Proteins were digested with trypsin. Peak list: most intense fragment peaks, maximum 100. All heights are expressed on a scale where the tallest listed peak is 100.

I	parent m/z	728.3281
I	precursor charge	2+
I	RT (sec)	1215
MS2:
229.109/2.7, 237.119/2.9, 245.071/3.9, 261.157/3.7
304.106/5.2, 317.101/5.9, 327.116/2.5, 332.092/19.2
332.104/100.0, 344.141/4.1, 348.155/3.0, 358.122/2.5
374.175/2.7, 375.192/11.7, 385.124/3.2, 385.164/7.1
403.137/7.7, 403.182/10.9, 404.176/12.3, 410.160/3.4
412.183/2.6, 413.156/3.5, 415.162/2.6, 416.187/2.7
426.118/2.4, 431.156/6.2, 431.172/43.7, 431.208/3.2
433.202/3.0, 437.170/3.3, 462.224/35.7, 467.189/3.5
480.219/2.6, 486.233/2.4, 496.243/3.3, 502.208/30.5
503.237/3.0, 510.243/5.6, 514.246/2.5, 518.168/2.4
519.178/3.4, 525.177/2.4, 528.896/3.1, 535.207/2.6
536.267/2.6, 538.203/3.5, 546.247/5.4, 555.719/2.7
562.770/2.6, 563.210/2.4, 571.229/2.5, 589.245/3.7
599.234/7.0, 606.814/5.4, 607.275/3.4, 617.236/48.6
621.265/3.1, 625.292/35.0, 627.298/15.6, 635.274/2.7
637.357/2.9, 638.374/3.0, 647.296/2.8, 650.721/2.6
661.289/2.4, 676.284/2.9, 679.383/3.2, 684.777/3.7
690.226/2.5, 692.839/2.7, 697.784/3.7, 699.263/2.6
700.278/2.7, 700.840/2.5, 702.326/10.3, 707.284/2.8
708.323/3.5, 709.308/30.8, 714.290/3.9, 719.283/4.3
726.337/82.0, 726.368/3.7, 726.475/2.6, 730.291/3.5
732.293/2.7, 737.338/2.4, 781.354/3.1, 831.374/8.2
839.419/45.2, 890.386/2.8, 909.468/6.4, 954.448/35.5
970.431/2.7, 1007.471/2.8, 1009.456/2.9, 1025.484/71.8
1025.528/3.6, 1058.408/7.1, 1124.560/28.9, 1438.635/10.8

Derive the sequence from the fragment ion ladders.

At charge 2+, a precursor m/z of 728.3281 gives a neutral mass of 1454.642 Da.

y ions in order from the C-terminus, measured from water plus a proton (19.018):
y2 261.157: +242.139 = a gap consistent with E + L/I, or K + N
y3 375.192: +114.035 = N
y4 462.224: +87.032 = S
y5 625.292: +163.068 = Y
y6 726.337: +101.045 = T
y7 839.419: +113.082 = L/I
y8 954.448: +115.029 = D
y9 1025.484: +71.036 = A
y10 1124.560: +99.076 = V
Difference between MH+ and the last y ion: 331.09 = an unassigned stretch

b-ion ladder, read starting at the N-terminus, from a single proton (1.007):
b? 332.104: +331.097 = an unassigned stretch
b? 431.172: +99.068 = V
b? 502.208: +71.036 = A
b? 617.236: +115.028 = D
b? 831.374: +214.138 = a gap consistent with L/I + T

Putting the steps together: (331.097 Da)VADLTYSN(242.139 Da). This is not a full sequence. L is written for L/I.

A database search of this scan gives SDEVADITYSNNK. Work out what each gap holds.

331.097 = SDE (calculated 331.102)
242.139 = NK (calculated 242.138)
Its calculated mass is 1454.653 Da, and the precursor gives 1454.642.

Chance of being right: 99%
Interpreted peaks:
y(2): 261.16
y(3): 375.19
y(4): 462.22
y(5): 625.29
y(6): 726.34
y(7): 839.42
y(8): 954.45
y(9): 1025.48
y(10): 1124.56
y(10)++: 562.77
y(11)++: 627.30
b(3): 332.10
b(4): 431.17
b(5): 502.21
b(6): 617.24
b(8): 831.37
y(5)-H2O: 607.28
y(6)-H2O: 708.32
y(6)-NH3: 709.31
y(9)-H2O: 1007.47
b(4)-H2O: 413.16
b(6)-H2O: 599.23
a(3): 304.11
a(4): 403.18
a(6): 589.25
internal DEV: 344.14